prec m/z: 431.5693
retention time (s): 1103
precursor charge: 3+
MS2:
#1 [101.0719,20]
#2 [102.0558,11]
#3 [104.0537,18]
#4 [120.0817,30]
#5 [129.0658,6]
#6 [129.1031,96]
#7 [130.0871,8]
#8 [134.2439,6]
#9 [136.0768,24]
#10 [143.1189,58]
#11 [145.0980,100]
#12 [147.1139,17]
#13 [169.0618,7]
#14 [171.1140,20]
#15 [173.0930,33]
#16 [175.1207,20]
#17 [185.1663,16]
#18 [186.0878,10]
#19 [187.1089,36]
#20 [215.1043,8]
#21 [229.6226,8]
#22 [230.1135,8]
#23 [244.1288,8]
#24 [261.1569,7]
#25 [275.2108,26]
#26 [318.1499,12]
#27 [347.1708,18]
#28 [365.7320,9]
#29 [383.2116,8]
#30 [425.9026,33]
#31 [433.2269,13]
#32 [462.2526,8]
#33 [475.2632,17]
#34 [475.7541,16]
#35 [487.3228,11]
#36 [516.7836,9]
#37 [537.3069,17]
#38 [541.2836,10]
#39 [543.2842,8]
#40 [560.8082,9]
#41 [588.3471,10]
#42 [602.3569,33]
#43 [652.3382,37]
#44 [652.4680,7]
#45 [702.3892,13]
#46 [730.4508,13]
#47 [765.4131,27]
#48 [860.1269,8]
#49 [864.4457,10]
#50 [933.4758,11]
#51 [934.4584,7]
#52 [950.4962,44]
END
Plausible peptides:
1. TAGIGQIDFDKK [0.99]
Modified residues: none
Chemical formula: C57H93N15O19
Mass error: +6.8 ppm
Share of listed intensity explained: 64%
Bonds covered: 8 of 11
Species: Acididesulfobacillus acetoxydans
Order taken from the database: T1-A2, G5-Q6, F9-D10
Matched peaks: y1 147.1139 | y2 275.2108 | y4 537.3069 | y5 652.3382 | y6 765.4131 | y6^2+ 383.2116 | y8 950.4962 | y8^2+ 475.7541 | y10^2+ 560.8082 | b2 173.0930 | b3 230.1135 | y1-18 129.1031 | y1-17 130.0871 | y3-17^2+ 187.1089 | y5-17^2+ 318.1499 | y8-17 933.4758 | a2 145.0980 | int. AG 129.0658 | int. GI-28 143.1189 | int. GI 171.1140 | int. GQ 186.0878 | int. DK 244.1288 | Q immonium 101.0719 | F immonium 120.0817

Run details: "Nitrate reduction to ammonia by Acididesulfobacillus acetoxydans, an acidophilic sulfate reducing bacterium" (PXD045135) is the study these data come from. Derived from Acididesulfobacillus acetoxydans. Sample conditions: strain: DSM 29876; material: cells; medium: anoxic basal medium with glycerol and yeast extract; time: mid-exponential phase; treatment: sulfate as electron acceptor (20 mM sulfate). Peptides were produced with trypsin as the protease. Instrument: Orbitrap Exploris 480 (fragmentation by HCD).